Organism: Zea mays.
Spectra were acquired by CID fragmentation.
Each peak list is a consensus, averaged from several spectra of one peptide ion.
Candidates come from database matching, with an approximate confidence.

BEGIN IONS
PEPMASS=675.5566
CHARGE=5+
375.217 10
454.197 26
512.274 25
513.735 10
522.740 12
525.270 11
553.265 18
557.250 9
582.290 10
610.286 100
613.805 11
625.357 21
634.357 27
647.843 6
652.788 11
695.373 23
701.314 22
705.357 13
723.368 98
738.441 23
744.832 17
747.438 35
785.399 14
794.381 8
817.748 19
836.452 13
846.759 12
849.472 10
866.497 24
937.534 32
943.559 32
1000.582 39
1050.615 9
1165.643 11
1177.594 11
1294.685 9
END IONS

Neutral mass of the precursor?
3372.747 Da, which is the difference m/z − 1.00728 multiplied by 5.

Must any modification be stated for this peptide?
No modifications to list.

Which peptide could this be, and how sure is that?
* HSTAGVGLISPPPHHDIYSIEDLAQLIHDLK - confident

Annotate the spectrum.
610.286 is b7 | 723.368 is b8 | 937.534 is y8 | 454.197 is b5 | 512.274 is y4 | 866.497 is y7 | 695.373 is a8 | 738.441 is y6 | 625.357 is y5 | 817.748 is y21+++ | 553.265 is b6 | 785.399 is y20+++ | 836.452 is b9 | 705.357 is b8-H2O | 846.759 is y22+++ | 525.270 is a6 | 1165.643 is y10 | 1177.594 is y20++ | 582.290 is a7 | 849.472 is y7-NH3 | 375.217 is y3 | 1294.685 is y11 | 1050.615 is y9 | 647.843 is y11++

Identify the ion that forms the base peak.
The peak at m/z 610.286 is the ion b7, which here means the first 7 residues (HSTAGVG), charge 1+.